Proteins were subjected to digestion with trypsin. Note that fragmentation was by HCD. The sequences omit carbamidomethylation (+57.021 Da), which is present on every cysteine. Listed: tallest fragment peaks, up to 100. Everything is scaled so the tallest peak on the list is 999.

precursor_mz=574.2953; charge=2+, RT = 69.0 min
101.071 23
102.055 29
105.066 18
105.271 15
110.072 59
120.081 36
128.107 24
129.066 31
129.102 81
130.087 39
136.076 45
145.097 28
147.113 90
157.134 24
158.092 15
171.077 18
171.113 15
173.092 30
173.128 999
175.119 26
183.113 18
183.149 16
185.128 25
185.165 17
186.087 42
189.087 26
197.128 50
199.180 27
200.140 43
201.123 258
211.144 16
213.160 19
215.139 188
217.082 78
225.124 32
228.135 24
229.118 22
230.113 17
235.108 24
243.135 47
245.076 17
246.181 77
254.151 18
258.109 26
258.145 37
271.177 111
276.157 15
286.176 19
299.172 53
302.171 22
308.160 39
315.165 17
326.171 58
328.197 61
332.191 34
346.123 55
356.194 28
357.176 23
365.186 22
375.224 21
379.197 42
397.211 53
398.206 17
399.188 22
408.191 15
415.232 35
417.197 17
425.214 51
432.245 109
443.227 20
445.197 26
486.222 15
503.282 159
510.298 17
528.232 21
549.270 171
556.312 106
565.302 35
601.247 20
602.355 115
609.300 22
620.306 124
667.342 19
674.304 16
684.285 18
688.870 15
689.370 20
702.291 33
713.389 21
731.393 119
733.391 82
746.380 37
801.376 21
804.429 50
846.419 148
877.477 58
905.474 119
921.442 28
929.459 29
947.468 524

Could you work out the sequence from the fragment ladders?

Given a precursor m/z of 574.2953 and a charge of 2+, the neutral mass equals 1146.576 Da.

y series, C-terminal residue first, counted from water plus a proton (19.018):
y1 147.113: +128.095 = K
y2 246.181: +99.068 = V
y3 375.224: +129.043 = E
y4 432.245: +57.021 = G
y5 503.282: +71.037 = A
y6 602.355: +99.073 = V
y7 731.393: +129.038 = E
y8 846.419: +115.026 = D
y9 947.468: +101.049 = T
From: last y ion; to: whole peptide (MH+); difference: 200.12 = maybe L/I + S, or T + V; order not shown

b-ion series, N-terminus onward, starting at 1.007 (a proton):
b2 201.123: +200.116 = maybe L/I + S, or T + V; order not shown
b3 302.171: +101.048 = T
b4 417.197: +115.026 = D

Partial sequence: (200.116 Da)TDEVAGEVK.

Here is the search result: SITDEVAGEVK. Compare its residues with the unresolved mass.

200.116: SI, 200.116 by calculation
The whole peptide comes to 1146.577 Da, against 1146.576 measured.

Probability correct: 99%
Fragment ions:
* 101.07 = internal AG-CO
* 102.06 = imm E
* 129.07 = internal AG
* 129.10 = y1-H2O
* 130.09 = y1-NH3
* 147.11 = y1
* 171.11 = internal VA
* 173.13 = a2
* 183.11 = b2-H2O
* 189.09 = internal TD-CO
* 197.13 = internal IT-H2O
* 201.12 = b2
* 215.14 = internal IT
* 217.08 = internal TD
* 228.14 = internal VAG
* 229.12 = internal EV
* 245.08 = internal DE
* 246.18 = y2
* 258.11 = internal AGE
* 302.17 = b3
* 346.12 = internal TDE
* 357.18 = internal EVAG
* 375.22 = y3
* 399.19 = b4-H2O
* 417.20 = b4
* 432.25 = y4
* 503.28 = y5
* 528.23 = b5-H2O
* 602.36 = y6
* 713.39 = y7-H2O
* 731.39 = y7
* 846.42 = y8
* 929.46 = y9-H2O
* 947.47 = y9